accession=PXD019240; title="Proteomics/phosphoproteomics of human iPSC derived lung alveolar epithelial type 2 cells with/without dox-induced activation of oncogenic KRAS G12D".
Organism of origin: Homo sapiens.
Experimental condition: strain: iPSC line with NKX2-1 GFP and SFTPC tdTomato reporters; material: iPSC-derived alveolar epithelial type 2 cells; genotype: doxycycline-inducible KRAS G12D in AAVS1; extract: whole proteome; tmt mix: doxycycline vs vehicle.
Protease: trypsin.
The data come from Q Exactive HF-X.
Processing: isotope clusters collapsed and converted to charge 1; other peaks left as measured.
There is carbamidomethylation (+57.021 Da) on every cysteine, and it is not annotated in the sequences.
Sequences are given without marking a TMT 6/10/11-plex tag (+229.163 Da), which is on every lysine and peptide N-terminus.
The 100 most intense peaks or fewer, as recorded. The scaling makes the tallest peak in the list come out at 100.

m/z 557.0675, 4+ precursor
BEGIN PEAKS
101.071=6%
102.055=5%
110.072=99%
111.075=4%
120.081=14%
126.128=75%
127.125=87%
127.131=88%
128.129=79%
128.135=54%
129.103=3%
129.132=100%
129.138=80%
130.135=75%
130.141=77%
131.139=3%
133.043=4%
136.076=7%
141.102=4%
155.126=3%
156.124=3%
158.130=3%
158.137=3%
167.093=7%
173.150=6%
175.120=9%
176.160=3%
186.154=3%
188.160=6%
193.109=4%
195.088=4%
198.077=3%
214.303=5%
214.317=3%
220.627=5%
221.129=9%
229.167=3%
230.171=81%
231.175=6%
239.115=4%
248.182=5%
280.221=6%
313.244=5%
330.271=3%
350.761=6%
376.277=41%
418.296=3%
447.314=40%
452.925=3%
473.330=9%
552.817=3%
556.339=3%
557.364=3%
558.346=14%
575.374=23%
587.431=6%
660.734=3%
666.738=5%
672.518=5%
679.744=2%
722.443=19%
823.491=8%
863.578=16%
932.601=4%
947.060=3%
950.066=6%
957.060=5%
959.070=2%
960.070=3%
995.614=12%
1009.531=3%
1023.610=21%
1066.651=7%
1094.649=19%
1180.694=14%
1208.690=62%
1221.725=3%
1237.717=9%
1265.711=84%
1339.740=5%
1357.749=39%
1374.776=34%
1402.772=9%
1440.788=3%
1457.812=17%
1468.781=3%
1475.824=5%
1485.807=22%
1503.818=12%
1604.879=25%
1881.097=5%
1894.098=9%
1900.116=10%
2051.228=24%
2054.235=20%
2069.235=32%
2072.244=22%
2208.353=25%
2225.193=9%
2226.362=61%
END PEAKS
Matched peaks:
reporter ion: 129.132
immonium H: 110.072
reporter ion: 127.131
reporter ion: 127.125
b7: 1265.711
whole tag: 230.171
reporter ion: 129.138
reporter ion: 128.129
reporter ion: 130.141
reporter ion: 130.135
reporter ion: 126.128
b6: 1208.690
reporter ion: 128.135
y1: 376.277
y2: 447.314
a8: 1374.776
y3: 575.374
b9-H2O: 1485.807
b4: 1023.610
y4: 722.443
b5: 1094.649
b3: 863.578
immonium F: 120.081
a6: 1180.694
a4: 995.614
b9: 1503.818
a7: 1237.717
b8: 1402.772
y5: 823.491
a5: 1066.651
immonium Y: 136.076
int GH-CO: 167.093
b1: 587.431
b2++: 350.761
immonium Q: 101.071
whole tag isotope: 231.175
a9: 1475.824
a2: 672.518
int GH: 195.088
immonium H isotope: 111.075
immonium C(cam): 133.043
int HT: 239.115
precursor-NH3++++: 552.817
reporter ion: 131.139
y3-H2O: 557.364
Interpretation: KLYCANGHTFQAK
Match probability: 0.99
Modified residues: only the fixed ones
Chemical formula: C92[13C]12H164N23[15N]3O25S
Theoretical neutral mass: 2224.2395 Da
Precursor error: +0.6 ppm
Bonds covered: 12 of 12
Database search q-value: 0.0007
Taxon: Homo sapiens
Order not shown by the fragments: none